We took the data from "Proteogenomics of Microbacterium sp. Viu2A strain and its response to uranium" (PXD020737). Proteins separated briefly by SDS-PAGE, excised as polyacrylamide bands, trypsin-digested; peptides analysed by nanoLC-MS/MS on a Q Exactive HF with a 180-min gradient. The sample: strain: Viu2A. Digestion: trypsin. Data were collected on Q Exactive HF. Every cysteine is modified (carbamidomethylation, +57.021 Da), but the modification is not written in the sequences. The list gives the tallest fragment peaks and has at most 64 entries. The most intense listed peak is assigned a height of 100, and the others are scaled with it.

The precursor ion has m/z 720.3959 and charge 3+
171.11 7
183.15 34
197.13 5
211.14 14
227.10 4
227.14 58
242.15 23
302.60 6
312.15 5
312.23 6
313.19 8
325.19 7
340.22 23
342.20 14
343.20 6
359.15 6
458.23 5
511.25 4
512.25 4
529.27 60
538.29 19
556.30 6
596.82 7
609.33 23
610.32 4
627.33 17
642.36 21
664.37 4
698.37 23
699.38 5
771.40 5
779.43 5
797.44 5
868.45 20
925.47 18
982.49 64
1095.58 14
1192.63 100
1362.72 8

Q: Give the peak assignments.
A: 171.11 = internal-AV | 183.15 = internal-PL-CO | 197.13 = internal-VP | 211.14 = internal-PL | 227.10 = internal-PE | 227.14 = b2 | 242.15 = internal-AAV | 312.23 = a3 | 313.19 = internal-AAVA | 325.19 = internal-PLGG | 340.22 = b3 | 342.20 = internal-LLD | 359.15 = internal-DTAA | 512.25 = y4-NH3 | 529.27 = y4 | 538.29 = b5-H2O | 556.30 = b5 | 596.82 = y11^2+ | 609.33 = b6-H2O | 627.33 = b6 | 642.36 = y5 | 698.37 = b7 | 771.40 = y6 | 779.43 = b8-H2O | 797.44 = b8 | 868.45 = y7 | 925.47 = y8 | 982.49 = y9 | 1095.58 = y10 | 1192.63 = y11 | 1362.72 = y13

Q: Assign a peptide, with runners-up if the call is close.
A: [Acetyl]-ALLDTAAVAVPLGGPELPQER
ID confidence: 99%

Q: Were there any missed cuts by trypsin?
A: There are none.